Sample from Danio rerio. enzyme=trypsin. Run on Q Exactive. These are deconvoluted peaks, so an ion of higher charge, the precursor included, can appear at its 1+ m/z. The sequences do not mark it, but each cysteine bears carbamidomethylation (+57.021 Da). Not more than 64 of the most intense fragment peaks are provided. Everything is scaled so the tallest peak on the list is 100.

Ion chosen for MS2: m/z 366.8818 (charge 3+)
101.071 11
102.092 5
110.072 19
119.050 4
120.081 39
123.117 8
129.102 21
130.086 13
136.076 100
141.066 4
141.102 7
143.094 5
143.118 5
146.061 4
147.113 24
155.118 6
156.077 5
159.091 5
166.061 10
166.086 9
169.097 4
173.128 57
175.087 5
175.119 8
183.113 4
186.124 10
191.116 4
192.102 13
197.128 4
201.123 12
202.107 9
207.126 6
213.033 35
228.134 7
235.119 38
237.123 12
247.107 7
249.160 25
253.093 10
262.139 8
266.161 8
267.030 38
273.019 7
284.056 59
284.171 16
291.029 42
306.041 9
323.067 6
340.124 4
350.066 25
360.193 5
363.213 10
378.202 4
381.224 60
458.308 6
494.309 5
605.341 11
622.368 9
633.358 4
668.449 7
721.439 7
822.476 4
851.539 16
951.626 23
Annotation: 136.076 = imm(Y) | 381.224 = y3+ | 249.160 = a2+ | 147.113 = y1+ | 129.102 = y1-H2O+ | 110.072 = imm(H) | 284.171 = y2+ | 130.086 = y1-NH3+ | 101.071 = imm(Q) | 363.213 = y3-H2O+ | 622.368 = y5+ | 266.161 = y2-H2O+ | 721.439 = y6+ | 494.309 = y4+ | 360.193 = b3-H2O+ | 822.476 = y7+ | 378.202 = b3+ | 191.116 = y3++
Interpretation: LYTVQIPHK, probability 0.99
Modifications: none; Precursor mass error: +0.2 ppm; Share of listed intensity explained: 36%; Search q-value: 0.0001; Source protein: Guanine nucleotide-exchange factor SEC12 isoform X1 (preb, A0AC58HG96); Residues: 272-280; Observed mass: 1097.624 Da; Order not shown by the fragments: L1-Y2